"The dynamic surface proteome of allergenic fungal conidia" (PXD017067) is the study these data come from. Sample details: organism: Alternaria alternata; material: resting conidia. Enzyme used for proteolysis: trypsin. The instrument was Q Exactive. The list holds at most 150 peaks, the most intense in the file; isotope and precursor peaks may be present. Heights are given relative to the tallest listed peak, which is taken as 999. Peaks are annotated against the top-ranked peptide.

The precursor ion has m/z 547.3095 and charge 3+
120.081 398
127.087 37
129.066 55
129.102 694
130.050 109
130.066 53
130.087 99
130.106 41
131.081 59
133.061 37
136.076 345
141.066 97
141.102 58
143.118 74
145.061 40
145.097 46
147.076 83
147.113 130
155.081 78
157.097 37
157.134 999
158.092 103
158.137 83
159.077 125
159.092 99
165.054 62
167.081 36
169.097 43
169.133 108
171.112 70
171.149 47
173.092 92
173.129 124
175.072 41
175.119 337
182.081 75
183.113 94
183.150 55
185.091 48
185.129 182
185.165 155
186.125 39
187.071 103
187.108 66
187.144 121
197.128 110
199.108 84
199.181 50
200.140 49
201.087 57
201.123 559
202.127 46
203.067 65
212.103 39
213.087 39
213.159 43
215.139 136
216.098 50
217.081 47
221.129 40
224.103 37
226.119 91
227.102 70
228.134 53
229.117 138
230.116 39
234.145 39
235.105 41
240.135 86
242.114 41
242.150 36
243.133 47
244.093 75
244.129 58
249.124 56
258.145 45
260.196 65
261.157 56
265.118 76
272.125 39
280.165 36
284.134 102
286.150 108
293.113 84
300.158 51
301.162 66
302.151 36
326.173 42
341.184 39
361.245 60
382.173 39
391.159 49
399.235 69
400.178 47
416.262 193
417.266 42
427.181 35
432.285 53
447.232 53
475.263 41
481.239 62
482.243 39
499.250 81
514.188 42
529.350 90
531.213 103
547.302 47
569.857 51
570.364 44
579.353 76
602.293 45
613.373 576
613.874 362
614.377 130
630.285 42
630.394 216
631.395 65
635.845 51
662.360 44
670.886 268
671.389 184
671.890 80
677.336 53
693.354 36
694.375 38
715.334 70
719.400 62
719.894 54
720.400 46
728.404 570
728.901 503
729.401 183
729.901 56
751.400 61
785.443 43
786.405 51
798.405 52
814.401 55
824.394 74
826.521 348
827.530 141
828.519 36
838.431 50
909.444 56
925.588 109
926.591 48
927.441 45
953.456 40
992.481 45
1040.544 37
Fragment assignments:
a_2+ 157.134
y_12++ 613.373
y_14++ 728.404
y_14++ 13C 728.901
y_12++ 13C 613.874
y_8+ 826.521
y_1+ 175.119
y_13++ 670.886
y_6+ 630.394
y_4+ 416.262
y_13++ 13C 671.389
y_14++ 13C2 729.401
b_2+ 185.129
y_8+ 13C 827.530
y_12++ 13C2 614.377
y_9+ 925.588
y_3-NH3+ 286.150
y_1-NH3+ 158.092
y_5+ 529.350
a_2+ 13C 158.137
y_13++ 13C2 671.890
b_7+ 715.334
y_4-NH3+ 399.235
int(SGR) 301.162
y_6+ 13C 631.395
y_14-H2O++ 719.400
y_14++ 13C3 729.901
b_8+ 814.401
b_9-H2O++ 447.232
b_3+ 300.158
y_11++ 569.857
y_9+ 13C 926.591
y_11++ 13C 570.364
y_4+ 13C 417.266
int(IGA) 242.150
Putative peptide: AIDDSGRVPVTIIGAR
Chance of being right: 99%
PTMs: none
Precursor error: +0.8 ppm
Matched intensity: 42%
Protein: glutamate--tRNA ligase (AA0117_g2726, A0A177DS52)
Specificity: one end was not made by the enzyme
Order taken from the database: A1-I2, G6-R7, P9-V10, I13-A15